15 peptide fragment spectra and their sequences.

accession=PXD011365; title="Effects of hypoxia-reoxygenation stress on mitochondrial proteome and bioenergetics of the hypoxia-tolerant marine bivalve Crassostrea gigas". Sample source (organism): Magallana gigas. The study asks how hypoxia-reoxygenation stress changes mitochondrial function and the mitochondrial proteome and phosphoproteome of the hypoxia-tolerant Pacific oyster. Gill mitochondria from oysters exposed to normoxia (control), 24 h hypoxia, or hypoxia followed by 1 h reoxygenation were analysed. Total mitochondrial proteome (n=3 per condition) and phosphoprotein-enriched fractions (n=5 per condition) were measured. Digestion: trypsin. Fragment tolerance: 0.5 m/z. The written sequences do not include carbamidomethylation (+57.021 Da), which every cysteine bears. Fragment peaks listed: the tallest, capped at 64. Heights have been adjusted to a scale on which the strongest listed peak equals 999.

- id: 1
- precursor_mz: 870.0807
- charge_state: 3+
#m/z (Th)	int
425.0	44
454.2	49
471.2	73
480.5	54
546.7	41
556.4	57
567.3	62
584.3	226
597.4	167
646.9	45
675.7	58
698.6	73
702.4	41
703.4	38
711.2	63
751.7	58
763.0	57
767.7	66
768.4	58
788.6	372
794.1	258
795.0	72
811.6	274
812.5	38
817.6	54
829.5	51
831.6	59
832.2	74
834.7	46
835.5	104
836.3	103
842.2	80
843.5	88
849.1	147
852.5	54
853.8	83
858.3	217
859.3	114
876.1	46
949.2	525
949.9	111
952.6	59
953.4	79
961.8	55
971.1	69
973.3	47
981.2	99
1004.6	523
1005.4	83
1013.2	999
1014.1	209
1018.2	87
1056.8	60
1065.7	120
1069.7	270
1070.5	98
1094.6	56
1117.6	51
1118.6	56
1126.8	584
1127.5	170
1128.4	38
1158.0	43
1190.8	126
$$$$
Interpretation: DLQNIQM[+15.9949]QSNQVTDESLESTRR
Assignment confidence: 0.99
PTMs: oxidation on M7 | Intensity explained: 45% | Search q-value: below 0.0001
Fragment annotation:
- 597.4: y10^2
- 646.9: y11^2
- 811.6: y14^2
- 949.2: y16^2
- 1013.2: y17^2
- 1069.7: y18^2
- 1126.8: y19^2
- 1190.8: y20^2
- 794.1: y20^3
- 471.2: b4
- 584.3: b5
- 981.2: b17^2
- 454.2: b4-17
- 567.3: b5-17

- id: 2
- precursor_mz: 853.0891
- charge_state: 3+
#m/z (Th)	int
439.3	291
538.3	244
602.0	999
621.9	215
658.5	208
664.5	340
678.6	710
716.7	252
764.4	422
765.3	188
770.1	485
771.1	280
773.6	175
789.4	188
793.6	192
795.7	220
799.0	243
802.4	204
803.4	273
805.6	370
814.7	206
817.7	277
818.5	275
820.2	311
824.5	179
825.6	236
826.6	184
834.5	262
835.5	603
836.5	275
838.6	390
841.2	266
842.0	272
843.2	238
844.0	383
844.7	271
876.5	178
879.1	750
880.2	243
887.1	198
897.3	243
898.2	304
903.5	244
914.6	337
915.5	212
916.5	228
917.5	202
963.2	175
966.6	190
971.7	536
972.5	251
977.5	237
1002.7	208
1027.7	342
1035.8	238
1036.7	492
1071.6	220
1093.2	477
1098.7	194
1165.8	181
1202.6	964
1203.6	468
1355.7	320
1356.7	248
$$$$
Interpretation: FPDSHQLFVGNLPQNVMESELR
Assignment confidence: 0.90
PTMs: none | Intensity explained: 32% | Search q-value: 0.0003
Fragment annotation:
- 764.4: y6
- 977.5: y8
- 1202.6: y10
- 602.0: y10^2
- 658.5: y11^2
- 793.6: y14^2
- 825.6: b7
- 1071.6: b9
- 621.9: b11^2
- 1355.7: b12
- 678.6: b12^2
- 897.3: b16^2
- 963.2: b17^2
- 1027.7: b18^2
- 765.3: y6 iso1
- 1203.6: y10 iso1
- 1356.7: b12 iso1

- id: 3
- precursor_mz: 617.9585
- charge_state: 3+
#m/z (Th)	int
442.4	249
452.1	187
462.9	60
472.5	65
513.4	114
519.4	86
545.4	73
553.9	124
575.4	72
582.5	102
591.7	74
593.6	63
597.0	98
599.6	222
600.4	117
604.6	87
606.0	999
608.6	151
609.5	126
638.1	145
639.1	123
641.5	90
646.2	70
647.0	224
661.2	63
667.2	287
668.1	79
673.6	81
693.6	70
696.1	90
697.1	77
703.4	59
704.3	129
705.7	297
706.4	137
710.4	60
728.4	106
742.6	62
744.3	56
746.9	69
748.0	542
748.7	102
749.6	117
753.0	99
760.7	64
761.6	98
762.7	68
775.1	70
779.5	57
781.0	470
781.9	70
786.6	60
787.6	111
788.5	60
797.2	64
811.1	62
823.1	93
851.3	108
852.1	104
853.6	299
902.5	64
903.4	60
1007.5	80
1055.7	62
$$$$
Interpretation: CVFEMPADSSSQAPVVK
Assignment confidence: 0.90
PTMs: only the fixed ones | Intensity explained: 37% | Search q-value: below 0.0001
Fragment annotation:
- 442.4: y4
- 513.4: y5
- 641.5: y6
- 728.4: y7
- 902.5: y9
- 452.1: y9^2
- 593.6: y12^2
- 667.2: b5
- 519.4: b9^2
- 606.0: b11^2
- 705.7: b13^2
- 853.6: b16^2
- 710.4: y7-18
- 553.9: b10-18^2
- 668.1: b5 iso1

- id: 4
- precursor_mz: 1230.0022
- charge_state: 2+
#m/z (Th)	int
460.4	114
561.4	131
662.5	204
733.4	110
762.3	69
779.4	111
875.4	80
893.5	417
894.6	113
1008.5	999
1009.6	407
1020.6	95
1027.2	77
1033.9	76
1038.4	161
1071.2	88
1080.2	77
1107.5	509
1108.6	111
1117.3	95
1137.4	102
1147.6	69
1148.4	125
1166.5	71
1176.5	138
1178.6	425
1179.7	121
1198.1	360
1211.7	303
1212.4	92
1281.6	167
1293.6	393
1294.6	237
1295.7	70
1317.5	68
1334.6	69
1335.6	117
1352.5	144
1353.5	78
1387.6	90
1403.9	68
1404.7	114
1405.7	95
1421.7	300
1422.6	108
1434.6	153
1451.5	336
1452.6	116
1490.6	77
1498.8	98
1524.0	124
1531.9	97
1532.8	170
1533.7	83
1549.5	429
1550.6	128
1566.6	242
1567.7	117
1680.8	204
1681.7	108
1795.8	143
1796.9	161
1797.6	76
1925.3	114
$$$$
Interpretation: NADM[+15.9949]SEDMQQDAVDCATTALEK
Assignment confidence: 0.99
PTMs: oxidation on M4 | Intensity explained: 74% | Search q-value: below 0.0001
Fragment annotation:
- 460.4: y4
- 561.4: y5
- 662.5: y6
- 733.4: y7
- 893.5: y8
- 1008.5: y9
- 1107.5: y10
- 1178.6: y11
- 1293.6: y12
- 1421.7: y13
- 1680.8: y15
- 1795.8: y16
- 1080.2: y19^2
- 779.4: b7
- 1038.4: b9
- 1166.5: b10
- 1352.5: b12
- 1451.5: b13
- 1566.6: b14
- 1797.6: b16
- 875.4: y8-18
- 1404.7: y13-17
- 762.3: b7-17
- 1148.4: b10-18
- 1334.6: b12-18
- 1335.6: b12-17
- 1434.6: b13-17
- 1549.5: y14 or b14-17
- 894.6: y8 iso1
- 1009.6: y9 iso1
- 1108.6: y10 iso1
- 1179.7: y11 iso1
- 1294.6: y12 iso1
- 1353.5: b12 iso1
- 1405.7: y13-17 iso1
- 1422.6: y13 iso1
- 1452.6: b13 iso1
- 1567.7: b14 iso1
- 1681.7: y15 iso1
- 1796.9: y16 iso1

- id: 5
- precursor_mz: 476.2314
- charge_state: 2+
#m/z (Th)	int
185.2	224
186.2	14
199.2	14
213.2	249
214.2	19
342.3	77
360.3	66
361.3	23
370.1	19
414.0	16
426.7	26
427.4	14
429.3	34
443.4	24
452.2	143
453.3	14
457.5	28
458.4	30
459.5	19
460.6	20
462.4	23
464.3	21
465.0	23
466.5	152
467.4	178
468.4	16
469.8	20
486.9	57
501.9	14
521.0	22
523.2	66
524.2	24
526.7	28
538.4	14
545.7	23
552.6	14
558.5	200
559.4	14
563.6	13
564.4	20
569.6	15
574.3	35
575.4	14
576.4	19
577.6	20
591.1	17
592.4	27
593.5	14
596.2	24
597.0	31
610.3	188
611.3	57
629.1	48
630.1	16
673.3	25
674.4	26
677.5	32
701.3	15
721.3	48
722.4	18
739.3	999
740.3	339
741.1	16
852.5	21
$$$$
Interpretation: VIESYGFH
Assignment confidence: 0.99
PTMs: none | Intensity explained: 66% | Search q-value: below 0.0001
Fragment annotation:
- 360.3: y3
- 523.2: y4
- 610.3: y5
- 739.3: y6
- 852.5: y7
- 426.7: y7^2
- 213.2: b2
- 342.3: b3
- 429.3: b4
- 721.3: y6-18
- 574.3: b5-18
- 185.2: a2
- 564.4: a5
- 467.4: parent-18^2
- 361.3: y3 iso1
- 524.2: y4 iso1
- 575.4: b5-18 iso1
- 611.3: y5 iso1
- 722.4: y6-18 iso1
- 740.3: y6 iso1

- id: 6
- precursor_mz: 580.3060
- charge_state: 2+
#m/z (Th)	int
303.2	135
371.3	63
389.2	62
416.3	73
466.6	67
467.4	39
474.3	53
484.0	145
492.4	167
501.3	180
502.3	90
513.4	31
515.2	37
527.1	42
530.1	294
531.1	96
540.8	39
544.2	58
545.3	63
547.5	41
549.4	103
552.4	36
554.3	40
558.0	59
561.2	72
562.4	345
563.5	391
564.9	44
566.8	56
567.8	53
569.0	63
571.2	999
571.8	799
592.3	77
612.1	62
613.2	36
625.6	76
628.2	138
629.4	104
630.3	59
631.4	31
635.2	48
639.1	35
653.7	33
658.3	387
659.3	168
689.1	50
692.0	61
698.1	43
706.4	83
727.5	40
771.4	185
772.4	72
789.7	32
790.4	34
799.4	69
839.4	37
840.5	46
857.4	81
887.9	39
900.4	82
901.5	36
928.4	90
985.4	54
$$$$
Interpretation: TGTEIQNIQR
Assignment confidence: 0.99
PTMs: none | Intensity explained: 42% | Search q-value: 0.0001
Fragment annotation:
- 303.2: y2
- 416.3: y3
- 658.3: y5
- 771.4: y6
- 900.4: y7
- 501.3: y8^2
- 389.2: b4
- 857.4: b8
- 985.4: b9
- 492.4: y8-18^2
- 839.4: b8-18
- 840.5: b8-17
- 530.1: y9^2 or y4
- 571.2: parent-18^2
- 659.3: y5 iso1
- 772.4: y6 iso1
- 901.5: y7 iso1

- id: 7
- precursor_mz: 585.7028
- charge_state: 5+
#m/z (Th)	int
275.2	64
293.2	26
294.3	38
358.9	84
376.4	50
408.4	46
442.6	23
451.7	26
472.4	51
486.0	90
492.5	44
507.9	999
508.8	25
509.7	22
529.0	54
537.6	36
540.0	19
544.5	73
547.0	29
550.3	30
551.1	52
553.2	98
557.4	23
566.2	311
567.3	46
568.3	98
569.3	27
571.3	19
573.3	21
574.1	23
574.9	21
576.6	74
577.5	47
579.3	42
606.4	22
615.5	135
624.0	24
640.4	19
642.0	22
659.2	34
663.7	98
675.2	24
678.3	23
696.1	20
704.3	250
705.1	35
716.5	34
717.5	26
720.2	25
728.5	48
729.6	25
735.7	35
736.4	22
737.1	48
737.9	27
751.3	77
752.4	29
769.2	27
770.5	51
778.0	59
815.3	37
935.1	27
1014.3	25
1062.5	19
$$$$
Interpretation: RPLPDHVSVVEPKDEAVPAHPYSEQK
Assignment confidence: 0.99
PTMs: none | Intensity explained: 30% | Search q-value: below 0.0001
Fragment annotation:
- 275.2: y2
- 751.3: y6
- 566.2: y15^3
- 704.3: y19^3
- 579.3: b5
- 716.5: b6
- 358.9: b6^2
- 615.5: b11^2
- 663.7: b12^2
- 486.0: b13^3
- 935.1: b17^2
- 752.4: y6 iso1

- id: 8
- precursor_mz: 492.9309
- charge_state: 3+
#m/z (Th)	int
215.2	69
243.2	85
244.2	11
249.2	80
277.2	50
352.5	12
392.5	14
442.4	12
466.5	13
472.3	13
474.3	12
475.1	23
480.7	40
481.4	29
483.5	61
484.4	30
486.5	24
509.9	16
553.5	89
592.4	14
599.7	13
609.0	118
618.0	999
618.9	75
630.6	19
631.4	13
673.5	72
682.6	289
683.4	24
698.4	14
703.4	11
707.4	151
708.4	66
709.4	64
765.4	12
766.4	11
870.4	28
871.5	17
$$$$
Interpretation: LEESTTLADKLEK
Assignment confidence: 0.90
PTMs: none | Intensity explained: 65% | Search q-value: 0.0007 | Protein: Myosin heavy chain, non-muscle (CGI_10008717, K1QXX7) | Protein's organism: Magallana gigas
Fragment annotation:
- 553.5: y10^2
- 618.0: y11^2
- 682.6: y12^2
- 243.2: b2
- 480.7: b9^2
- 609.0: y11-18^2
- 673.5: y12-18^2
- 215.2: a2

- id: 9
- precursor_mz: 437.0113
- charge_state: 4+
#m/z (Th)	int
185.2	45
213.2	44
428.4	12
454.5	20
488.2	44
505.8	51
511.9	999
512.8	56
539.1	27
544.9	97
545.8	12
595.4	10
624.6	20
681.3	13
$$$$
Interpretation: IVATIASHPFHVIALR
Assignment confidence: 0.90
PTMs: none | Intensity explained: 86% | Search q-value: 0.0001
Fragment annotation:
- 624.6: y11^2
- 488.2: y13^3
- 511.9: y14^3
- 544.9: y15^3
- 213.2: b2
- 185.2: a2

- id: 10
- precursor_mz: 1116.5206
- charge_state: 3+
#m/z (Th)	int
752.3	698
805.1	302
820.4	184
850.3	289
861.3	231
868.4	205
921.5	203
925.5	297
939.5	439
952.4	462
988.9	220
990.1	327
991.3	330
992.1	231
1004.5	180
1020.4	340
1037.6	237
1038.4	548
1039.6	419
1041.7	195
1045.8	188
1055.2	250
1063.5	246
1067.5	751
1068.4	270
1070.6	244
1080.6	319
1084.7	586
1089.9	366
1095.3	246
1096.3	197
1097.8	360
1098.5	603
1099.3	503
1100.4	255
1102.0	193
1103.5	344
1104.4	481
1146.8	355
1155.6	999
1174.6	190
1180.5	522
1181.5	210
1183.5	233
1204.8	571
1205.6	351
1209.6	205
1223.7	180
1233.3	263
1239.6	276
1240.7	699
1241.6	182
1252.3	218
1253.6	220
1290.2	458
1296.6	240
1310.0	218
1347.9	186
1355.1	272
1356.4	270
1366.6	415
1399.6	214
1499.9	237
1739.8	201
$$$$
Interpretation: SMPNPIEVAVDSEEQLNQWLDSIDQCTTK
Assignment confidence: 0.99
PTMs: only the fixed ones | Intensity explained: 52% | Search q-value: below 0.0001
Fragment annotation:
- 752.3: y6
- 952.4: y8
- 1067.5: y9
- 1180.5: y10
- 1366.6: y11
- 925.5: y15^2
- 990.1: y16^2
- 1098.5: y18^2
- 1155.6: y19^2
- 1290.2: y22^2
- 1355.1: y23^2
- 868.4: b8
- 939.5: b9
- 1038.4: b10
- 1739.8: b16
- 991.3: b18^2
- 1084.7: b19^2
- 1356.4: b24^2
- 921.5: b9-18
- 1233.3: b22-18^2
- 805.1: y13^2 or b15-18^2
- 861.3: y14^2 or b16-18^2
- 1240.7: y21^2 or b12
- 1039.6: b10 iso1
- 1068.4: y9 iso1
- 1181.5: y10 iso1

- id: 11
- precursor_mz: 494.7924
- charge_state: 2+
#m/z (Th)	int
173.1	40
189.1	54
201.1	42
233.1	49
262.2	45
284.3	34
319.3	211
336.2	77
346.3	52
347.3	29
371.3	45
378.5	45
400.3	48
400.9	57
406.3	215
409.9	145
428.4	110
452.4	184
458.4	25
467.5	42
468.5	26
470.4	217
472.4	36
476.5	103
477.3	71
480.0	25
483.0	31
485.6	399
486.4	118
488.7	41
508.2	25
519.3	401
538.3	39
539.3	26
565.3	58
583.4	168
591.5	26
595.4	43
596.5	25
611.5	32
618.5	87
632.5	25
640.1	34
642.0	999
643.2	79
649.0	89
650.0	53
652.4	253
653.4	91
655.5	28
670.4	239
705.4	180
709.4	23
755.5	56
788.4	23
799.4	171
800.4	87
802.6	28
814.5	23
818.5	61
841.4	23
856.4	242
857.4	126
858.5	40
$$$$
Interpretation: GIISVLSGSR
Assignment confidence: 0.99
PTMs: none | Intensity explained: 46% | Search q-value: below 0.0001
Fragment annotation:
- 262.2: y2
- 319.3: y3
- 406.3: y4
- 519.3: y5
- 618.5: y6
- 705.4: y7
- 818.5: y8
- 409.9: y8^2
- 284.3: b3
- 371.3: b4
- 470.4: b5
- 583.4: b6
- 670.4: b7
- 814.5: b9
- 452.4: b5-18
- 652.4: b7-18
- 709.4: b8-18
- 485.6: parent-18^2
- 653.4: b7-18 iso1

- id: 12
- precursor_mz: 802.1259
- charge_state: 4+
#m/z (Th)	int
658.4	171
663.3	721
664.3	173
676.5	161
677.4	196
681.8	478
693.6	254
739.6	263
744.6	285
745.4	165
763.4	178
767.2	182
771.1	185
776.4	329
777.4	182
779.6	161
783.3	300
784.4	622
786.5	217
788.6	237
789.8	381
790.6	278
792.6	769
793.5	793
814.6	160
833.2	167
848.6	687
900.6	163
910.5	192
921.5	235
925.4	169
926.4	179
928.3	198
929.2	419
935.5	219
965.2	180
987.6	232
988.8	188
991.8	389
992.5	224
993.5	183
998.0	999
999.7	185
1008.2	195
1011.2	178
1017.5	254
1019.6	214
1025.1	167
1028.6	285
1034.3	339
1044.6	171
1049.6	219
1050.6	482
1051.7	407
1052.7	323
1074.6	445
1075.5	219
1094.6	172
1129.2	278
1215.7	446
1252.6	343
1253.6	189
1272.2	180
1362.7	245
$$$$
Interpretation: TIVMLDQQGEQLDRIEEGMDQINQDMR
Assignment confidence: 0.90
PTMs: none | Intensity explained: 24% | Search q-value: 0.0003
Fragment annotation:
- 663.3: y5
- 776.4: y6
- 789.8: y13^2
- 925.4: y15^2
- 998.0: y25^3
- 814.6: b14^2
- 935.5: b16^2
- 1028.6: b18^2
- 1215.7: b21^2
- 1272.2: b22^2
- 1019.6: y8 or b18-18^2
- 664.3: y5 iso1
- 777.4: y6 iso1

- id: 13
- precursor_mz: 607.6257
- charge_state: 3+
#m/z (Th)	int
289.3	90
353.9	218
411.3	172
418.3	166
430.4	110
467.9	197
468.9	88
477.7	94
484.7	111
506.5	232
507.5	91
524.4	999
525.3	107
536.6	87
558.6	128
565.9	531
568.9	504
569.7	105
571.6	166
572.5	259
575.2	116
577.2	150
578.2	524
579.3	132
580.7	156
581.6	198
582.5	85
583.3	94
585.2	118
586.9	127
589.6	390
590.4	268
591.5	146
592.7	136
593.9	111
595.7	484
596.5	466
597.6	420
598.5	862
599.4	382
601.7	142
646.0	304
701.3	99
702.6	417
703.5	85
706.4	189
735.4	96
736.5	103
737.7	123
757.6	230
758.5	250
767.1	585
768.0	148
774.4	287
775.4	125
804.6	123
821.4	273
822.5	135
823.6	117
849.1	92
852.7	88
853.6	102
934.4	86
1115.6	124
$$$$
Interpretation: CQELKDILDKCNER
Assignment confidence: 0.99
PTMs: only the fixed ones | Intensity explained: 37% | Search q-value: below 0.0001
Fragment annotation:
- 578.2: y4
- 706.4: y5
- 353.9: y5^2
- 821.4: y6
- 411.3: y6^2
- 934.4: y7
- 467.9: y7^2
- 524.4: y8^2
- 646.0: y10^2
- 767.1: y12^2
- 774.4: b6
- 1115.6: b9
- 558.6: b9^2
- 418.3: y3 or b3
- 702.6: y11^2 or b11^2
- 601.7: parent-18^3
- 579.3: y4 iso1
- 775.4: b6 iso1
- 822.5: y6 iso1

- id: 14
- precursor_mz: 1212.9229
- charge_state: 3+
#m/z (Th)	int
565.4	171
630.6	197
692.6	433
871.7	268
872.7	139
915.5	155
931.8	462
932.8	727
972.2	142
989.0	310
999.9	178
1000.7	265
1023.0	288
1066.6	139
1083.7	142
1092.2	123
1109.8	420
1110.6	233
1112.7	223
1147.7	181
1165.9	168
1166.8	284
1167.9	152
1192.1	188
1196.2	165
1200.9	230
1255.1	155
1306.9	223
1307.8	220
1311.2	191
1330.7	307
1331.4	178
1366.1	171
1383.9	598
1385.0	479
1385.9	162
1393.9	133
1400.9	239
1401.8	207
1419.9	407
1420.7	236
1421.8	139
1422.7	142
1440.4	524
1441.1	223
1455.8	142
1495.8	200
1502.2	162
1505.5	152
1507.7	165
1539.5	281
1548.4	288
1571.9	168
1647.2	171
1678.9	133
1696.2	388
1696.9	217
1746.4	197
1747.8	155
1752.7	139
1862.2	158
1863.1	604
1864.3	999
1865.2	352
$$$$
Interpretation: LFELDSDSAGGDVLSSSQMQDAPSSLQLQSPVVTK
Assignment confidence: 0.90
PTMs: none | Intensity explained: 33% | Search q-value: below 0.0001
Fragment annotation:
- 630.6: y6
- 871.7: y8
- 999.9: y9
- 1112.7: y10
- 1383.9: y13
- 692.6: y13^2
- 1023.0: y19^2
- 1109.8: y21^2
- 1330.7: y26^2
- 1366.1: y27^2
- 1306.9: b13
- 1419.9: b14
- 1092.2: b21^2
- 1440.4: b28^2
- 872.7: y8 iso1
- 1307.8: b13 iso1
- 1385.0: y13 iso1
- 1420.7: b14 iso1

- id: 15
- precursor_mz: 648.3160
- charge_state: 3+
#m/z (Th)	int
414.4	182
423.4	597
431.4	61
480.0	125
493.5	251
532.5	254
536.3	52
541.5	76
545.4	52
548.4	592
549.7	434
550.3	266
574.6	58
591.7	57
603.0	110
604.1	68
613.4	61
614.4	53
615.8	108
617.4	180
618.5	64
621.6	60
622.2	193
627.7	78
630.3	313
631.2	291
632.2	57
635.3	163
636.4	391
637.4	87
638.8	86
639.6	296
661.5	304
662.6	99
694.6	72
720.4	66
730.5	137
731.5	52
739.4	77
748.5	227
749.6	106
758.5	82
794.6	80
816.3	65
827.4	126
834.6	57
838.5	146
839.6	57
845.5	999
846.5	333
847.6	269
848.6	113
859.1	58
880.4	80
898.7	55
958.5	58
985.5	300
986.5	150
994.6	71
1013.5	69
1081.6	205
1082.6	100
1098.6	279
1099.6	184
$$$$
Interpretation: FFQMGQVFIPTDVEER
Assignment confidence: 0.99
PTMs: none | Intensity explained: 48% | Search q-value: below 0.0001 | Protein: Band 7 domain-containing protein (A0A8W8KLJ8) | Protein's organism: Magallana gigas
Fragment annotation:
- 532.5: y4
- 748.5: y6
- 845.5: y7
- 958.5: y8
- 480.0: y8^2
- 603.0: y10^2
- 898.7: y15^2
- 739.4: b6
- 838.5: b7
- 985.5: b8
- 493.5: b8^2
- 1098.6: b9
- 549.7: b9^2
- 630.3: y5-17
- 827.4: y7-18
- 536.3: b4-18
- 423.4: b3 or y7^2
- 749.6: y6 iso1
- 839.6: b7 iso1
- 846.5: y7 iso1
- 986.5: b8 iso1
- 1099.6: b9 iso1